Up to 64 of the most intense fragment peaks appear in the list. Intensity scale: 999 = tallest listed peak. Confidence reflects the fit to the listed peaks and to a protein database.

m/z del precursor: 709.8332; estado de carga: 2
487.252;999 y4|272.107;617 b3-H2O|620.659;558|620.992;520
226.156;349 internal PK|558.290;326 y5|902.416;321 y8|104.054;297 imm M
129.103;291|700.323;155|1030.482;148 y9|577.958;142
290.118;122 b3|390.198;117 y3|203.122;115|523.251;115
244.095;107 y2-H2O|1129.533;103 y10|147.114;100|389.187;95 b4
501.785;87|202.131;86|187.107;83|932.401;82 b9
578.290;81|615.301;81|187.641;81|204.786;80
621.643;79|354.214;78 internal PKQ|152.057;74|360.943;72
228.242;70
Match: ASMVQSQEAPKQD
Estimated probability: 99%
Intensity explained: 57%
Bonds covered: 6 of 12
Organism: Mus musculus
Specificity: one end was not made by the enzyme
Order not shown by the fragments: A1-M3, S6-E8, K11-D13

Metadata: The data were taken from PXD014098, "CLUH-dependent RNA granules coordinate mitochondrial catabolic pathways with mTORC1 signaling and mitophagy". The sample was sourced from Mus musculus. Digestion protease: trypsin. Spectra from Q Exactive, fragmentation method HCD.